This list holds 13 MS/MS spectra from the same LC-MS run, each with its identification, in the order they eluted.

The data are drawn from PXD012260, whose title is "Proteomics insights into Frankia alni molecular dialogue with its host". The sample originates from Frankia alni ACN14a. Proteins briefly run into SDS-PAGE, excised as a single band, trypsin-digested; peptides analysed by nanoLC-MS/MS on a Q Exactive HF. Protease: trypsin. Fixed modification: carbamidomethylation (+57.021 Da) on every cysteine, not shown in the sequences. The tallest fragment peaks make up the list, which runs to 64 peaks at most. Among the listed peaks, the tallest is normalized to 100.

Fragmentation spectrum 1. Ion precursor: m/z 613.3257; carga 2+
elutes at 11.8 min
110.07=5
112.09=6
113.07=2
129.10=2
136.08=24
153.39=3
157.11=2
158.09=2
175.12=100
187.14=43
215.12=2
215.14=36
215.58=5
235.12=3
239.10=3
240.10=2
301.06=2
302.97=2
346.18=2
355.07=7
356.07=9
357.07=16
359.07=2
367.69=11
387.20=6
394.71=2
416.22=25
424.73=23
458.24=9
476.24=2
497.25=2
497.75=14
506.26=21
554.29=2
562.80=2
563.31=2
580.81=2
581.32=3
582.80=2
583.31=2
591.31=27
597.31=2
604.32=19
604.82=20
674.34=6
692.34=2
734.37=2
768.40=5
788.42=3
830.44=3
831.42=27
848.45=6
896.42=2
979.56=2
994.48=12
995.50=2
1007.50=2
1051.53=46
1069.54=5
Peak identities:
y1 +R: 175.12
y3 +PD: 387.20
y4 +A: 458.24
y7 +PHR: 848.45
y7++: 424.73
y8++ +Y: 506.26
y9++ +I: 562.80
b2 +TI: 215.14
b9: 1051.53
y1-H2O: 157.11
y1-NH3: 158.09
y5-NH3: 597.31
y6-NH3: 734.37
y6-NH3++: 367.69
y7-H2O: 830.44
y7-NH3: 831.42
y7-NH3++: 416.22
y8-NH3: 994.48
y8-H2O++: 497.25
y8-NH3++: 497.75
y9-NH3++: 554.29
a2: 187.14
prec-H2O++: 604.32
prec-NH3++: 604.82
int PH: 235.12
int PHRAPD: 674.34
H immonium: 110.07
R-NH3 immonium: 112.09
Y immonium: 136.08
Call: TIYPHRAPDR (99%)
Elemental formula: C54H84N18O15; Species: Frankia alni

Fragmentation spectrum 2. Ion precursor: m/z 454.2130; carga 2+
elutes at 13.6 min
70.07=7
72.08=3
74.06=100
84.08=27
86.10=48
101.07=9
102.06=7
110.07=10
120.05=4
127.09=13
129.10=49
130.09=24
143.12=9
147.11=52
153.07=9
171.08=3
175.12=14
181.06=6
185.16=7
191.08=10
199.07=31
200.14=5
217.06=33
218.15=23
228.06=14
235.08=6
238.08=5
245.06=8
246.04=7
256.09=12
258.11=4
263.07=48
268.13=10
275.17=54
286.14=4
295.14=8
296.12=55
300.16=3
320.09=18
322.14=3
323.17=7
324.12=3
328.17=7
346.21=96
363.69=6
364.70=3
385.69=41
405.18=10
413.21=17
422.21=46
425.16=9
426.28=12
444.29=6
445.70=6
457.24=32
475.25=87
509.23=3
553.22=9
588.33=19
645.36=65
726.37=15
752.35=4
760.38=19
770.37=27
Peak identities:
y1 +K: 147.11
y2 +A: 218.15
y3 +G: 275.17
y4 +A: 346.21
y5 +E: 475.25
y6 +I: 588.33
y7 +G: 645.36
y8 +D: 760.38
b2 +M[Oxidation]D: 263.07
b3 +G: 320.09
y1-H2O: 129.10
y1-NH3: 130.09
y2-H2O: 200.14
y5-H2O: 457.24
b2-CH4SO: 199.07
b2-H2O: 245.06
b3-CH4SO: 256.09
a1: 120.05
a2: 235.08
prec-CH4SO++: 422.21
prec-NH3++: 445.70
int EAG: 258.11
int DGI: 286.14
int GIE: 300.16
K-NH3 immonium: 84.08
L/I immonium: 86.10
E immonium: 102.06
Call: M[Oxidation]DGIEAGAK (99%)
Elemental formula: C36H62N10O15S; Species: Frankia alni

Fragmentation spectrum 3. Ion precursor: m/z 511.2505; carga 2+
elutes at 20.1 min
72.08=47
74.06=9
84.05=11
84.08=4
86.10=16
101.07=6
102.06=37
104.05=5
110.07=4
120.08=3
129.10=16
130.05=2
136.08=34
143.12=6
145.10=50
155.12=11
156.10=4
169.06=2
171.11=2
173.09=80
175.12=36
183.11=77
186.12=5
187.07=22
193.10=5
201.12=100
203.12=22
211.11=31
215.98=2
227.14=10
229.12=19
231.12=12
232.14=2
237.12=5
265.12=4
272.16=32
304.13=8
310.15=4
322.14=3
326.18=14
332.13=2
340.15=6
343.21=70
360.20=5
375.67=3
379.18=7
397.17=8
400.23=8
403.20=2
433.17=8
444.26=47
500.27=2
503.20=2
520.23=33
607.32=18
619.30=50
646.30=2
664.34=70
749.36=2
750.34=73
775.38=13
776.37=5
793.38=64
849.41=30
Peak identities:
y1 +R: 175.12
y3 +PA: 343.21
y4 +T: 444.26
y5 +Y: 607.32
y6 +G: 664.34
y7 +E: 793.38
b2 +EV: 229.12
y3-NH3: 326.18
y7-H2O: 775.38
b2-H2O: 211.11
b3-H2O: 340.15
b4-H2O: 397.17
a1: 102.06
a2: 201.12
int EG-H2O: 169.06
int EG: 187.07
int YT-CO: 237.12
int YT: 265.12
int GYT-H2O: 304.13
int GYT: 322.14
V immonium: 72.08
T immonium: 74.06
E-H2O immonium: 84.05
Y immonium: 136.08
Call: EVEGYTPAR (99%)
Elemental formula: C44H68N12O16; Species: Frankia alni

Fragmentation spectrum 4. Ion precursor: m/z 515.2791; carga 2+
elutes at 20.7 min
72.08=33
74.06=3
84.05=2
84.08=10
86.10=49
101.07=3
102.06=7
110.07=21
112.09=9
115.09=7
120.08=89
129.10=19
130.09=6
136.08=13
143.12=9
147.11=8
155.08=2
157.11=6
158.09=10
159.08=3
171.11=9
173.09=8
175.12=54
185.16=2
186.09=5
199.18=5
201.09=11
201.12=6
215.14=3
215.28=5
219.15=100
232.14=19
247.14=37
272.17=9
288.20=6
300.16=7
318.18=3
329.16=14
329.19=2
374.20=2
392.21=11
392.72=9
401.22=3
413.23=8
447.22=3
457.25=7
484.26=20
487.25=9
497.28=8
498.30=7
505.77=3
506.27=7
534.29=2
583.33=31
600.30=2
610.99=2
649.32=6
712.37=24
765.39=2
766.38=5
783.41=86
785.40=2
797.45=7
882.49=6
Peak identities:
y1 +R: 175.12
y3 +TH: 413.23
y4 +A: 484.26
y5 +V: 583.33
y6 +E: 712.37
y7 +A: 783.41
y7++: 392.21
y8 +V: 882.49
b2 +FV: 247.14
b3 +A: 318.18
b4 +E: 447.22
y1-H2O: 157.11
y1-NH3: 158.09
y7-NH3: 766.38
a2: 219.15
prec-H2O++: 506.27
int VA-CO: 143.12
int AT-H2O: 155.08
int VA: 171.11
int AT: 173.09
int AE: 201.09
int VAE: 300.16
V immonium: 72.08
T immonium: 74.06
E-H2O immonium: 84.05
E immonium: 102.06
H immonium: 110.07
R-NH3 immonium: 112.09
F immonium: 120.08
Call: FVAEVATHR (99%)
Elemental formula: C46H72N14O13; Species: Frankia alni

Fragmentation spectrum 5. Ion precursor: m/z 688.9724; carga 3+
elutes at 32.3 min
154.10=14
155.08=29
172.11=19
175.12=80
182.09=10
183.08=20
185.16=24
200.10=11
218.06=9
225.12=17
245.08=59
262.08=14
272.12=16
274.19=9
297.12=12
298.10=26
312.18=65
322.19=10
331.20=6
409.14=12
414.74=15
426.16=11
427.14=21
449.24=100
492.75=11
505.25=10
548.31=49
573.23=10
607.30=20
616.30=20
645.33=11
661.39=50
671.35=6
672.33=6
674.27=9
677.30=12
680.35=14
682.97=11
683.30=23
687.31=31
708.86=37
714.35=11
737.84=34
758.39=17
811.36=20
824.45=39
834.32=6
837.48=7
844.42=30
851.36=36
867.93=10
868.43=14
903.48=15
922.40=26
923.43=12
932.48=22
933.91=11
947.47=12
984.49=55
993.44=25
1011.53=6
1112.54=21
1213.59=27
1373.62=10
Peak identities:
y1 +R: 175.12
y2 +H: 312.18
y3 +H: 449.24
y3++: 225.12
y4 +V: 548.31
y5 +L: 661.39
y5++: 331.20
y6 +Y: 824.45
y7 +C: 984.49
y7++: 492.75
y8 +Q: 1112.54
y9 +T: 1213.59
y9++: 607.30
y10 +C: 1373.62
y10++: 687.31
y11++ +T: 737.84
y12++ +F: 811.36
b2 +QA: 200.10
b2-H2O: 182.09
b2-NH3: 183.08
b3-H2O: 297.12
b3-NH3: 298.10
b4-H2O: 426.16
b4-NH3: 427.14
b5-H2O: 573.23
b6-H2O: 674.27
b7-H2O: 834.32
a2: 172.11
prec-H2O+++: 682.97
prec-NH3+++: 683.30
int DE: 245.08
int TC: 262.08
Call: QADEFTCTQCYLVHHR (99%)
Elemental formula: C87H129N27O28S2; Species: Frankia alni

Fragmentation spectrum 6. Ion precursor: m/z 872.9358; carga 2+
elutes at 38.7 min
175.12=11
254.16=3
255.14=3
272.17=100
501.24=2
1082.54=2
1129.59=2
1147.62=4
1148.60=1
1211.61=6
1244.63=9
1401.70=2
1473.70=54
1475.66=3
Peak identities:
y1 +R: 175.12
y2 +P: 272.17
y5 +GGD: 501.24
b10: 1129.59
b11 +D: 1244.63
b14 +GGD: 1473.70
y2-H2O: 254.16
y2-NH3: 255.14
Call: FDENAAVLIRDGGDPR (90%)
Elemental formula: C74H117N23O26; Species: Frankia alni

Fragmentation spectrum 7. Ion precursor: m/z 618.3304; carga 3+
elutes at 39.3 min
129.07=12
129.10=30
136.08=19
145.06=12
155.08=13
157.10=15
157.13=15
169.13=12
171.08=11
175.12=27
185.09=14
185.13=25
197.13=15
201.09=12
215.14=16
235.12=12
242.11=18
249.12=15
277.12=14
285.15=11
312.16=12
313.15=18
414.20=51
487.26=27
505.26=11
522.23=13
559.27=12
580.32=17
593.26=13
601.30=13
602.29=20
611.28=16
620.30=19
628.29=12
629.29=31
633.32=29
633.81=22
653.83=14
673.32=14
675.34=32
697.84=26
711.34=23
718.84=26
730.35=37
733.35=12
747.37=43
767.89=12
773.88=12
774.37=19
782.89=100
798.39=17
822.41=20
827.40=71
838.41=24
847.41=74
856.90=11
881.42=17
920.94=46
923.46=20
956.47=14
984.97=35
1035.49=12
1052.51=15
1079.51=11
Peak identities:
y1 +R: 175.12
y5: 487.26
y6 +D: 602.29
y7 +A: 673.32
y8 +G: 730.35
y9 +P: 827.40
y9++: 414.20
y16-NH3++: 747.37
b14-NH3++: 675.34
b17-NH3++: 782.89
int TGGP: 313.15
Call: TKLLAELGAEPGADTGGPR (90%)
Elemental formula: C79H133N23O28; Species: Frankia alni

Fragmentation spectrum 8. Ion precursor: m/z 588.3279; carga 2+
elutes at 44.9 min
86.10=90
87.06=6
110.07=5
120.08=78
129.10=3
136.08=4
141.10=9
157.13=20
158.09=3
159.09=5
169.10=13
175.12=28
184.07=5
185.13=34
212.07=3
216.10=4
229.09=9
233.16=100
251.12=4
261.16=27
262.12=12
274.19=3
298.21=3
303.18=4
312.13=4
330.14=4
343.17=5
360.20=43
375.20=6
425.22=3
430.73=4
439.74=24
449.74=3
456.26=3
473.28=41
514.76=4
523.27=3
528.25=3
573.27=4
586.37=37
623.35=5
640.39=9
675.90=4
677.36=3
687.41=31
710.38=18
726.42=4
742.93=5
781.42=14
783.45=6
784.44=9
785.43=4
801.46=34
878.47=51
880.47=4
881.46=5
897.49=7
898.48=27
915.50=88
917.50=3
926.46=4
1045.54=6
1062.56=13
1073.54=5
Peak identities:
y1 +R: 175.12
y2 +Q: 303.18
y3 +G: 360.20
y4 +L: 473.28
y5 +L: 586.37
y6 +T: 687.41
y7 +N: 801.46
y8 +N: 915.50
y9 +F: 1062.56
b2 +LF: 261.16
b3 +N: 375.20
y1-NH3: 158.09
y3-NH3: 343.17
y4-NH3: 456.26
y7-H2O: 783.45
y7-NH3: 784.44
y8-H2O: 897.49
y8-NH3: 898.48
y8-NH3++: 449.74
y9-NH3: 1045.54
y9-NH3++: 523.27
b5-NH3: 573.27
a2: 233.16
int NT: 216.10
int NN: 229.09
int FN: 262.12
int NNT-H2O: 312.13
int NNT: 330.14
L/I immonium: 86.10
N immonium: 87.06
F immonium: 120.08
Call: LFNNTLLGQR (99%)
Elemental formula: C52H86N16O15; Species: Frankia alni
Probably mixed in: ALLPASSYVVR/2 at m/z 588.34, with b2 185.13, y2 274.19, b3 298.21, y5 623.35, y6 710.38, y7 781.42, y8 878.47

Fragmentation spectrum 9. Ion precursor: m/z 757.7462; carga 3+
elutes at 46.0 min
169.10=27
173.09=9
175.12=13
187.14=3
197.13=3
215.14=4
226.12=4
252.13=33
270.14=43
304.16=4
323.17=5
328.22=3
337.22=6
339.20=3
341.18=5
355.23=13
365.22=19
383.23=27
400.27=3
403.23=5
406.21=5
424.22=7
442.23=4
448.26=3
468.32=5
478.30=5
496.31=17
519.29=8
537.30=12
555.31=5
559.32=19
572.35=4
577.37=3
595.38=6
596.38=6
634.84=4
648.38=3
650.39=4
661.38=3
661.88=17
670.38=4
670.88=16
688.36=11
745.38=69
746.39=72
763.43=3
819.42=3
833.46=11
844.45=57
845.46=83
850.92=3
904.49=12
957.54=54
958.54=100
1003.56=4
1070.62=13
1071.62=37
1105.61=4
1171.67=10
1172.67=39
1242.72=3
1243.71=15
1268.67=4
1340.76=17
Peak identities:
y4: 448.26
y6 +SI: 648.38
y8 +GQ: 833.46
y9 +A: 904.49
y10 +V: 1003.56
b10: 1105.61
b11 +Y: 1268.67
b11++: 634.84
Call: KKVVDFAGPYYVAGQSIMVAK (90%)
Elemental formula: C106H167N25O28S; Species: Frankia alni
Probably mixed in: TAPATIIVGEGVVER/2 at m/z 756.43, with b2 173.09, y1 175.12, b3 270.14, y2 304.16, b4 341.18, y3 403.23, b5 442.23, b6 555.31, y5 559.32, y6 688.36, y7 745.38, y8 844.45, y9 957.54, y10 1070.62, y11 1171.67

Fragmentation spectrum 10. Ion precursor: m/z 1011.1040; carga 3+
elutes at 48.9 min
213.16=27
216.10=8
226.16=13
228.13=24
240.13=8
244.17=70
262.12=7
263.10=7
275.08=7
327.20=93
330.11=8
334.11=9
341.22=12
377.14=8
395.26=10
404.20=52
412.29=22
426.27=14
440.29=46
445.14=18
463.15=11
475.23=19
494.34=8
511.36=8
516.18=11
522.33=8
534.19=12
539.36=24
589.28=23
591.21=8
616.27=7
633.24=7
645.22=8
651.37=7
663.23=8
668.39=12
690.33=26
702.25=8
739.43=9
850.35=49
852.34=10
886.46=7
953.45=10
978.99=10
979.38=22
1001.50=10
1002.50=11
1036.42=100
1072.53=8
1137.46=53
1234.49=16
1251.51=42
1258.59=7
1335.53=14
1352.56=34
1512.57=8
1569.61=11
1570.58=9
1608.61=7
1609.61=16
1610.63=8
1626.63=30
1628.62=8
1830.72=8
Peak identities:
y2 +PK: 244.17
y3 +C: 404.20
y4 +A: 475.23
y5 +N: 589.28
y6 +T: 690.33
y7 +C: 850.35
y8 +E: 979.38
y9 +G: 1036.42
y10 +T: 1137.46
y11 +N: 1251.51
y12 +T: 1352.56
y13 +C: 1512.57
y14 +G: 1569.61
y15 +G: 1626.63
y17 +GF: 1830.72
b2 +VL: 213.16
b3 +N: 327.20
b4 +L: 440.29
b5 +V: 539.36
b6 +E: 668.39
b7 +A: 739.43
b8 +M[Oxidation]: 886.46
b9 +D: 1001.50
b10 +A: 1072.53
b12 +EG: 1258.59
y2-H2O: 226.16
y11-NH3: 1234.49
y12-NH3: 1335.53
y15-H2O: 1608.61
y15-NH3: 1609.61
b5-NH3: 522.33
b6-NH3: 651.37
a4: 412.29
a5: 511.36
int TN: 216.10
int LN: 228.13
int GFG: 262.12
int GGC: 275.08
int AM[Oxidation]D: 334.11
int LNL: 341.22
int EAM[Oxidation]D: 463.15
b9 isotope: 1002.50
Call: VLNLVEAM[Oxidation]DAEGFGGCTNTGECTNACPK (99%)
Elemental formula: C122H195N35O47S4; Species: Frankia alni

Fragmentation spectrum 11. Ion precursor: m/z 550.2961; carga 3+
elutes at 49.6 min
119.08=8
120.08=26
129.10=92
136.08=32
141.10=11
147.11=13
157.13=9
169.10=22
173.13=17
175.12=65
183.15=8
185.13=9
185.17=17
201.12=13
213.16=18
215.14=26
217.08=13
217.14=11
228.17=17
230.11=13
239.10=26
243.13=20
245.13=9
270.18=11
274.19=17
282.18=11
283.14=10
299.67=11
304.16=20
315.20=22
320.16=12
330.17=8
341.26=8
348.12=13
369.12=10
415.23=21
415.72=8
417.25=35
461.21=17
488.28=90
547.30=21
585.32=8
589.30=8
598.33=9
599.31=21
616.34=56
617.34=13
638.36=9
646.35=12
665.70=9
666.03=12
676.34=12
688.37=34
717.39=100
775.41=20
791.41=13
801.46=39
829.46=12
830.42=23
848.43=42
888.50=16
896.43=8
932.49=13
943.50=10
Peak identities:
y1 +R: 175.12
y2 +E: 304.16
y3 +L: 417.25
y4 +A: 488.28
y5 +Q: 616.34
y6 +T: 717.39
y7 +M: 848.43
y13++: 775.41
b2 +VK: 228.17
b3 +I: 341.26
b6 +SEM: 688.37
b7 +L: 801.46
y5-H2O: 598.33
y5-NH3: 599.31
y5-H2O++: 299.67
y7-H2O: 830.42
y7-H2O++: 415.72
y8-H2O: 943.50
int AL-CO: 157.13
int IS-CO: 173.13
int AL: 185.13
int IS: 201.12
int LE-CO: 215.14
int SE: 217.08
int ML-CO: 217.14
int TQ: 230.11
int LE: 243.13
int ML: 245.13
int ISE: 330.17
int SEM: 348.12
int ISEM: 461.21
Call: VKISEMLMTQALER (99%)
Elemental formula: C70H125N19O22S2; Species: Frankia alni

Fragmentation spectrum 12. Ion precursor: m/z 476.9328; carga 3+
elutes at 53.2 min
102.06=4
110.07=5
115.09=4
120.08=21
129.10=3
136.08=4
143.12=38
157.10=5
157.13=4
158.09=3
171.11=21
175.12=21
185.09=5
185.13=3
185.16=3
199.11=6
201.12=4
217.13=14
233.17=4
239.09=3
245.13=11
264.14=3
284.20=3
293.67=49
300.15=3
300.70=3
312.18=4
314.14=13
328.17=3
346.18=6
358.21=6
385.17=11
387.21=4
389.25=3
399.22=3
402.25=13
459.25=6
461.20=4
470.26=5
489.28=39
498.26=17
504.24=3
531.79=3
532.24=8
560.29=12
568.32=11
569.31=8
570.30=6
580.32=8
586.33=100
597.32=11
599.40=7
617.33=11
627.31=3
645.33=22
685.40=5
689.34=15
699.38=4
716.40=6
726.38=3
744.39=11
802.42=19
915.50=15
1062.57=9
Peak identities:
y1 +R: 175.12
y4 +GGL: 402.25
y5 +S: 489.28
y6 +P: 586.33
y6++: 293.67
y7 +V: 685.40
b2 +FP: 245.13
b3 +T: 346.18
b4 +D: 461.20
b5 +A: 532.24
b6 +L: 645.33
b7 +V: 744.39
y1-NH3: 158.09
y6-H2O: 568.32
b3-H2O: 328.17
b6-H2O: 627.31
b7-H2O: 726.38
a2: 217.13
a5: 504.24
a6: 617.33
a7: 716.40
int PS-CO: 157.10
int AL-CO: 157.13
int PS: 185.09
int AL: 185.13
int PT: 199.11
int ALV: 284.20
int DAL: 300.15
int PTD: 314.14
int PTDA: 385.17
int DALV: 399.22
int PTDAL: 498.26
int PTDALV: 597.32
F immonium: 120.08
Call: FPTDALVVPSGGLR (99%)
Elemental formula: C65H105N17O19; Species: Frankia alni
Probably mixed in: AVTPFLLETFHR/3 at m/z 477.60, with b2 171.11, y2 312.18, y4 560.29, y5 689.34, y6 802.42, y7 915.50, y8 1062.57

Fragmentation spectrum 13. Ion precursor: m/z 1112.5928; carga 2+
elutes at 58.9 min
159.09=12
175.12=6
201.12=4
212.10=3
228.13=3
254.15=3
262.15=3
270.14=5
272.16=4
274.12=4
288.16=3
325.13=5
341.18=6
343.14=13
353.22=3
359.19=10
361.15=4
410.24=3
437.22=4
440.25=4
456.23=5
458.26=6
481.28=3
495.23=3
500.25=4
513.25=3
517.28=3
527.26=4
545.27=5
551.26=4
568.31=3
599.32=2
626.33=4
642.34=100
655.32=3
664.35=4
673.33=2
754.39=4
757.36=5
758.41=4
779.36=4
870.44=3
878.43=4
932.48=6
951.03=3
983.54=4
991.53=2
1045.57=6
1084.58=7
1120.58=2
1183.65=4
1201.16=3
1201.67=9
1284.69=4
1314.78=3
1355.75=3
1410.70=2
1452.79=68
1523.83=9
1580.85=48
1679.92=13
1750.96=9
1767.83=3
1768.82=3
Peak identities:
y1 +R: 175.12
y3 +PW: 458.26
y5 +PS: 642.34
y6 +D: 757.36
y7 +L: 870.44
y8 +L: 983.54
y9 +T: 1084.58
y10 +V: 1183.65
y11 +T: 1284.69
y12 +A: 1355.75
y13 +P: 1452.79
y14 +A: 1523.83
y15 +G: 1580.85
y17 +AV: 1750.96
b2 +WS: 274.12
b3 +S: 361.15
b5 +IA: 545.27
b17: 1679.92
b3-H2O: 343.14
b4-H2O: 456.23
b5-H2O: 527.26
b6-H2O: 626.33
b8-H2O: 754.39
a5: 517.28
int SI: 201.12
int AVG: 228.13
int SIA-H2O: 254.15
int PAT: 270.14
int SIA: 272.16
int SSI: 288.16
int APAT: 341.18
int SSIA: 359.19
W immonium: 159.09
Call: WSSIAVGAPATVTLLDPSPWR (99%)
Elemental formula: C103H158N26O29; Species: Frankia alni